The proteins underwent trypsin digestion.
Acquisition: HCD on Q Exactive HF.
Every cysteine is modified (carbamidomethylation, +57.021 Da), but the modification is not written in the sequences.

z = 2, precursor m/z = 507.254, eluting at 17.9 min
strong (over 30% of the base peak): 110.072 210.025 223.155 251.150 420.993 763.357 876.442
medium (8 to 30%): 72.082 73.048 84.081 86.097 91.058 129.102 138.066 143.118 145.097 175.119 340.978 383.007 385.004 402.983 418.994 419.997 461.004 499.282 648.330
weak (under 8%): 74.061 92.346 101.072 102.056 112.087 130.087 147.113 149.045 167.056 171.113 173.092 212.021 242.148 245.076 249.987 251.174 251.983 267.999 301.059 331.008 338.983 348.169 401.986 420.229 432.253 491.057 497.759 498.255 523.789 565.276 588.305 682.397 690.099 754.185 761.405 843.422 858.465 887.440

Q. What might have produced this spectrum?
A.
1. HLDSEASVR (prob. 99%)

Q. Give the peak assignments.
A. 110.072 -> immonium H, 763.357 -> y7, 251.150 -> b2, 223.155 -> a2, 876.442 -> y8, 175.119 -> y1, 86.097 -> immonium L/I, 648.330 -> y6, 72.082 -> immonium V, 432.253 -> y4, 112.087 -> immonium R-NH3, 348.169 -> b3-H2O, 102.056 -> immonium E

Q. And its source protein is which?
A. Laminin subunit alpha-5 (LAMA5, O15230), residues 1166 to 1174.

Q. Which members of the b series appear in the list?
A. b2.

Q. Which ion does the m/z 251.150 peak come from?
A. mz=251.150; ion=b2; description=the first 2 residues (HL), charge 1+

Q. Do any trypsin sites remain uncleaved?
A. None present.